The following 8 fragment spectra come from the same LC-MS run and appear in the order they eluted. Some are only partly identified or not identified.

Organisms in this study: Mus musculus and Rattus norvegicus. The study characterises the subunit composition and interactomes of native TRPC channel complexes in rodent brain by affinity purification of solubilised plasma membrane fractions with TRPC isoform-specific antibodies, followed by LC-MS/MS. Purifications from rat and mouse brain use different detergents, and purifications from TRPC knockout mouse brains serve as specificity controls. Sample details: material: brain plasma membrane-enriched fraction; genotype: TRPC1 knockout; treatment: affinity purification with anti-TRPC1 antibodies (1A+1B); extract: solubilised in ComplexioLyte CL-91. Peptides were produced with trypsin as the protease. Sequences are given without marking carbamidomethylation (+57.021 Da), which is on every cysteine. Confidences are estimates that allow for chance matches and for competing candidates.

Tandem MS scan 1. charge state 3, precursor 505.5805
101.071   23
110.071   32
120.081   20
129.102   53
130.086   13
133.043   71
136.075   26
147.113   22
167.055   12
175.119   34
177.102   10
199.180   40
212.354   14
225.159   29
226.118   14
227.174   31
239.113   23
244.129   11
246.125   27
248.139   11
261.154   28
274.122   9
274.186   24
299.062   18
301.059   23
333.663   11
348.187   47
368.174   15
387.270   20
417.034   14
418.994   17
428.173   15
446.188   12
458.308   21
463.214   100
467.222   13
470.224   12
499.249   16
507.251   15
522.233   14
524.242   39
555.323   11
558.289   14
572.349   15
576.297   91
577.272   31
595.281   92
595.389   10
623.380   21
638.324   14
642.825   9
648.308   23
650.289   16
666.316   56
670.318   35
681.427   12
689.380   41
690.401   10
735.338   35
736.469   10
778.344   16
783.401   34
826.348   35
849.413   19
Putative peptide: HTLDGAACLLN[Deamidated]SNK
Chance of being right: 0.98
Chemical formula: C62H103N19O23S
Monoisotopic mass: 1513.7195 Da
Error: +0.1 ppm
Cleavages seen: 11 of 13
Peak assignments: [(147.113, "y1"), (261.154, "y2"), (348.187, "y3"), (463.214, "y4"), (576.297, "y5"), (689.380, "y6"), (849.413, "y7"), (239.113, "b2"), (467.222, "b4"), (524.242, "b5"), (595.281, "b6"), (666.316, "b7"), (333.663, "b7(2+)"), (826.348, "b8"), (470.224, "b9(2+)"), (129.102, "y1-H2O"), (130.086, "y1-NH3"), (244.129, "y2-NH3"), (446.188, "y4-NH3"), (558.289, "y5-H2O"), (577.272, "b6-H2O"), (648.308, "b7-H2O"), (638.324, "a7"), (199.180, "internal-LL-CO"), (227.174, "internal-LL"), (246.125, "internal-CL-CO"), (274.122, "internal-CL"), (110.071, "Imm-H"), (133.043, "Imm-C(cam)")]

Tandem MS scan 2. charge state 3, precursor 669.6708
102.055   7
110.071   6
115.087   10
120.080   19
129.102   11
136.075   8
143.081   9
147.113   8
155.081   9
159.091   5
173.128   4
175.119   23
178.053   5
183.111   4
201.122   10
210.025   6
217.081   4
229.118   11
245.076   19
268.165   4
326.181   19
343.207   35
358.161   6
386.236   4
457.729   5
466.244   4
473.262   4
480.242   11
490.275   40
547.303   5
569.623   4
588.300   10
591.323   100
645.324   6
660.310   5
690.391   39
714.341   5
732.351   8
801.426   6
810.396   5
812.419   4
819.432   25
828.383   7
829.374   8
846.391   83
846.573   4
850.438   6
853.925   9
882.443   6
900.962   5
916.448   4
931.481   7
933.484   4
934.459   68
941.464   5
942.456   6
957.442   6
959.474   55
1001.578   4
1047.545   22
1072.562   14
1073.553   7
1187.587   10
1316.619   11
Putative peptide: KGSISDGSNILDEVTFPAR via the M+1 peak
Chance of being right: 0.90
Chemical formula: C86H140N24O31
Monoisotopic mass: 2005.0116 Da
Cleavages seen: 13 of 18
Species: Mus musculus
Peak assignments: [(175.119, "y1"), (343.207, "y3"), (490.275, "y4"), (591.323, "y5"), (690.391, "y6"), (819.432, "y7"), (934.459, "y8"), (1047.545, "y9"), (386.236, "b4"), (588.300, "b6"), (645.324, "b7"), (732.351, "b8"), (846.391, "b9"), (959.474, "b10"), (480.242, "b10(2+)"), (1072.562, "b11"), (1187.587, "b12"), (1316.619, "b13"), (916.448, "b18(2+)"), (326.181, "y3-NH3"), (801.426, "y7-H2O"), (714.341, "b8-H2O"), (358.161, "b8-NH3(2+)"), (828.383, "b9-H2O"), (829.374, "b9-NH3"), (941.464, "b10-H2O"), (942.456, "b10-NH3"), (931.481, "a10"), (173.128, "internal-SI-CO"), (183.111, "internal-SI-H2O"), (201.122, "internal-SI"), (217.081, "internal-DE-CO"), (229.118, "internal-LD"), (245.076, "internal-DE"), (102.055, "Imm-E"), (120.080, "Imm-F"), (1073.553, "b11 iso1")]

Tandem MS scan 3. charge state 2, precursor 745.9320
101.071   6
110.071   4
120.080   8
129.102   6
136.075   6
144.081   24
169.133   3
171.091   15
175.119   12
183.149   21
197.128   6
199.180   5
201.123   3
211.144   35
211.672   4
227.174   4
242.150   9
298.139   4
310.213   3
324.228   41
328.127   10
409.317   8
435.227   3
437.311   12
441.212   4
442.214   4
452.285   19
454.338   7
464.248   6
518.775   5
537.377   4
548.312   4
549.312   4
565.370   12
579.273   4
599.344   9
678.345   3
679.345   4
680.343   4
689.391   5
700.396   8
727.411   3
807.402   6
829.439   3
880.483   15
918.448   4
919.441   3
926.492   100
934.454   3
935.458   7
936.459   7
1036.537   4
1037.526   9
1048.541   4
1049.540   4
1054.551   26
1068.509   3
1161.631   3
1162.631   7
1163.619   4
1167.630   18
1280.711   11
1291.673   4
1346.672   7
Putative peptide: LPLLQPETPVS[Formyl]LR
Chance of being right: 0.80
Peak assignments: [(175.119, "y1"), (599.344, "y5"), (700.396, "y6"), (829.439, "y7"), (926.492, "y8"), (1054.551, "y9"), (1167.630, "y10"), (1280.711, "y11"), (689.391, "y12(2+)"), (211.144, "b2"), (324.228, "b3"), (437.311, "b4"), (565.370, "b5"), (1036.537, "y9-H2O"), (1037.526, "y9-NH3"), (518.775, "y9-H2O(2+)"), (183.149, "a2"), (409.317, "a4"), (537.377, "a5"), (169.133, "internal-PV-CO"), (197.128, "internal-PV"), (199.180, "internal-LL-CO"), (227.174, "internal-LL"), (242.150, "internal-LQ"), (452.285, "internal-PLLQ"), (101.071, "Imm-Q")]

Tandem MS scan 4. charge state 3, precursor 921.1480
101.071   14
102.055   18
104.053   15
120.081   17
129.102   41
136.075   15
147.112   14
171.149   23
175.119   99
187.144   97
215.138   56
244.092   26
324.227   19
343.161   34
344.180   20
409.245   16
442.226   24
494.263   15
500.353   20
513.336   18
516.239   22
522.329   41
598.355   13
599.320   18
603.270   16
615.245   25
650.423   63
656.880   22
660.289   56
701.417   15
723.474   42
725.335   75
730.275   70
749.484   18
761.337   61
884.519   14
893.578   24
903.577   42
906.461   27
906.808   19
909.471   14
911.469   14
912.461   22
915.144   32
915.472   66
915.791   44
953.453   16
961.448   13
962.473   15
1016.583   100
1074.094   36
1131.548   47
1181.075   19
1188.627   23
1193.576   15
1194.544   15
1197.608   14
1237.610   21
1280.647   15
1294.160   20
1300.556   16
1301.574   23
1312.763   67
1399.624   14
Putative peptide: S[Formyl]NRNDDYTLSVRPPVYLNEVILR
Chance of being right: 0.65
Runners-up: [Formyl]-SNRNDDYTLSVRPPVYLNEVILR (confidence 0.10)
The fragments leave the site open.
Peak assignments for the leading candidate: [(175.119, "y1"), (500.353, "y4"), (1312.763, "y11"), (656.880, "y11(2+)"), (884.519, "y15(2+)"), (1016.583, "y17(2+)"), (1074.094, "y18(2+)"), (1188.627, "y20(2+)"), (615.245, "b5"), (730.275, "b6"), (725.335, "b12(2+)"), (953.453, "b16(2+)"), (1131.548, "b19(2+)"), (1181.075, "b20(2+)"), (1237.610, "b21(2+)"), (1294.160, "b22(2+)"), (915.144, "parent-H2O(3+)"), (915.472, "parent-NH3(3+)"), (187.144, "internal-TL-CO"), (215.138, "internal-TL"), (244.092, "internal-NE"), (343.161, "internal-NEV"), (102.055, "Imm-E"), (136.075, "Imm-Y"), (915.791, "parent-NH3(3+) iso1")]

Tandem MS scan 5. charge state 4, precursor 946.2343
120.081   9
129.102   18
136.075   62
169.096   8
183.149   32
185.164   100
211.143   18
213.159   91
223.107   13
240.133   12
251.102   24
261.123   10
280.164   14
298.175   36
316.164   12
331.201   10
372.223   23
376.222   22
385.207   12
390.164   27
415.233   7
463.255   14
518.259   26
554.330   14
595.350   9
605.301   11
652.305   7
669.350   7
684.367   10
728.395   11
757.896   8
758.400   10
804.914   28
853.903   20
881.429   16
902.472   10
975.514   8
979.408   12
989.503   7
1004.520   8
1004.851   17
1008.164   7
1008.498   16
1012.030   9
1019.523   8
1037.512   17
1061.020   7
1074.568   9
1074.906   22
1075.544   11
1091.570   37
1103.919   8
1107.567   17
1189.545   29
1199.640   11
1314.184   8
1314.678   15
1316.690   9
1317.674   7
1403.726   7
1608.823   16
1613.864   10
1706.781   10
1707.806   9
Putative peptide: VLYSPISPLSPGHALEPAFVPYEKPLPDDIS[Phospho]PQK
Chance of being right: 0.85
Chemical formula: C174H266N39O53P
Monoisotopic mass: 3780.9056 Da
Error: +0.7 ppm
Cleavages seen: 10 of 33
Species: Mus musculus
Peak assignments: [(372.223, "y3"), (652.305, "y5"), (979.408, "y8"), (1189.545, "y10"), (1706.781, "y14"), (853.903, "y14(2+)"), (1061.020, "y18(2+)"), (1008.164, "y27(3+)"), (213.159, "b2"), (376.222, "b3"), (463.255, "b4"), (129.102, "y1-H2O"), (554.330, "y5-H3PO4"), (669.350, "y6-H3PO4"), (881.429, "y8-H3PO4"), (1091.570, "y10-H3PO4"), (1608.823, "y14-H3PO4"), (804.914, "y14-H3PO4(2+)"), (1012.030, "y18-H3PO4(2+)"), (1314.184, "y24-H3PO4(2+)"), (185.164, "a2"), (169.096, "internal-PA"), (183.149, "internal-PI-CO"), (211.143, "internal-PI"), (223.107, "internal-YS-CO"), (251.102, "internal-YS"), (261.123, "internal-PY"), (280.164, "internal-SPI-H2O"), (298.175, "internal-SPI"), (316.164, "internal-PAF"), (385.207, "internal-SPIS"), (390.164, "internal-PYE"), (415.233, "internal-PAFV"), (518.259, "internal-PYEK"), (595.350, "internal-PISPLS"), (605.301, "internal-PGHALE"), (728.395, "internal-PYEKPL"), (120.081, "Imm-F"), (136.075, "Imm-Y"), (1008.498, "y27(3+) iso1"), (1314.678, "y24-H3PO4(2+) iso1"), (1707.806, "y14 iso1")]

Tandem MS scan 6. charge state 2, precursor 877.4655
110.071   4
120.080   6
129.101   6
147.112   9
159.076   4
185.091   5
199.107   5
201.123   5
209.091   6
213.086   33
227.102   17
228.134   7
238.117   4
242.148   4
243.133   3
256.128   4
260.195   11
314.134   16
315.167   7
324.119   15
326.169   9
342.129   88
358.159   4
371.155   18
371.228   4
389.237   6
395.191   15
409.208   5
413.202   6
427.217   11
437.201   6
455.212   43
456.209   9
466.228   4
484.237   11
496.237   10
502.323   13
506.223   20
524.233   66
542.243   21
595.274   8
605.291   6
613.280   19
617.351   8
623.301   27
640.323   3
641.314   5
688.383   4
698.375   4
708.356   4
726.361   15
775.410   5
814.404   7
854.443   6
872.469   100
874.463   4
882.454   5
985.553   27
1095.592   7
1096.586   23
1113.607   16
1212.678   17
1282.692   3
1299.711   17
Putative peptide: [Formyl]-TPDLSVQLPSADLELK
Chance of being right: 0.80
Runners-up: T[Formyl]PDLSVQLPSADLELK (confidence 0.10)
The fragments leave the site open.
Species: Mus musculus
Peak assignments for the leading candidate: [(147.112, "y1"), (260.195, "y2"), (389.237, "y3"), (502.323, "y4"), (617.351, "y5"), (688.383, "y6"), (775.410, "y7"), (872.469, "y8"), (985.553, "y9"), (1113.607, "y10"), (1212.678, "y11"), (1299.711, "y12"), (227.102, "b2"), (342.129, "b3"), (455.212, "b4"), (542.243, "b5"), (641.314, "b6"), (882.454, "b8"), (129.101, "y1-H2O"), (371.228, "y3-H2O"), (1095.592, "y10-H2O"), (1096.586, "y10-NH3"), (1282.692, "y12-NH3"), (209.091, "b2-H2O"), (324.119, "b3-H2O"), (437.201, "b4-H2O"), (524.233, "b5-H2O"), (623.301, "b6-H2O"), (199.107, "a2"), (314.134, "a3"), (427.217, "a4"), (159.076, "internal-SA"), (185.091, "internal-PS"), (201.123, "internal-LS"), (213.086, "internal-PD"), (228.134, "internal-VQ"), (238.117, "internal-PSA-H2O"), (242.148, "internal-QL"), (243.133, "internal-LE"), (256.128, "internal-PSA"), (315.167, "internal-SVQ"), (326.169, "internal-PDL"), (358.159, "internal-DLE"), (371.155, "internal-PSAD"), (413.202, "internal-PDLS"), (484.237, "internal-PSADL"), (613.280, "internal-PSADLE"), (640.323, "internal-PDLSVQ"), (456.209, "b4 iso1")]

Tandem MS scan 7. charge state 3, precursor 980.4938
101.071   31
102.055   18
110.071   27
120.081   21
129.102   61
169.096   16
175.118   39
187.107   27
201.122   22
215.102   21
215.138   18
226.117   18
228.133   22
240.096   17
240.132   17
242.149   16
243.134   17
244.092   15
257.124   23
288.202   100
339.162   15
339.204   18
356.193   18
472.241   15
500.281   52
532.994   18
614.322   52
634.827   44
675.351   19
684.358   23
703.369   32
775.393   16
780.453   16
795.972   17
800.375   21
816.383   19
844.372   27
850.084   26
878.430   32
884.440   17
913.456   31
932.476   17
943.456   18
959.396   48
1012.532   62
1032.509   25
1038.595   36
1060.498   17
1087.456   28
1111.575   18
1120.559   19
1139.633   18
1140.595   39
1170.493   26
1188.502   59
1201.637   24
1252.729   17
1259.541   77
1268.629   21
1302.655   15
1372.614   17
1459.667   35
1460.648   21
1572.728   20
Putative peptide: KPSETQELVQQVLSLATQDS[Formyl]DNPDLR
Chance of being right: 0.85
Chemical formula: C123H203N35O48
Monoisotopic mass: 2938.4520 Da
Error: +2.6 ppm
Cleavages seen: 17 of 25
Peak assignments: [(175.118, "y1"), (288.202, "y2"), (500.281, "y4"), (614.322, "y5"), (844.372, "y7"), (959.396, "y8"), (1087.456, "y9"), (1188.502, "y10"), (1259.541, "y11"), (1372.614, "y12"), (1459.667, "y13"), (1572.728, "y14"), (800.375, "b7"), (913.456, "b8"), (1012.532, "b9"), (1140.595, "b10"), (1268.629, "b11"), (634.827, "b11(2+)"), (684.358, "b12(2+)"), (1170.493, "y10-H2O"), (675.351, "b12-H2O(2+)"), (201.122, "internal-LS"), (215.138, "internal-EL-CO"), (228.133, "internal-VQ"), (243.134, "internal-EL"), (244.092, "internal-QD"), (257.124, "internal-QQ"), (356.193, "internal-VQQ"), (472.241, "internal-TQEL"), (101.071, "Imm-Q"), (102.055, "Imm-E"), (1460.648, "y13 iso1")]

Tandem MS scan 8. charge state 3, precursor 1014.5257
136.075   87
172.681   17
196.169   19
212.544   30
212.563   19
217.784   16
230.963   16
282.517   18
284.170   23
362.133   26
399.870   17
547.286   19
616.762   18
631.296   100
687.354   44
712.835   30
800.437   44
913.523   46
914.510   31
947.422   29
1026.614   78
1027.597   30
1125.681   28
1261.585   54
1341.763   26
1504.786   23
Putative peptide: PFAQNM[Oxidation]EISNLYIYDTVLLLANAFHK
Chance of being right: 0.90
Chemical formula: C141H213N33O40S
Monoisotopic mass: 3040.5368 Da
Error: +6.1 ppm
Cleavages seen: 10 of 25
Specificity: one end was not made by the enzyme
Peak assignments: [(284.170, "y2"), (687.354, "y6"), (800.437, "y7"), (913.523, "y8"), (1026.614, "y9"), (1125.681, "y10"), (1341.763, "y12"), (1504.786, "y13"), (947.422, "b8"), (1261.585, "b11"), (136.075, "Imm-Y")]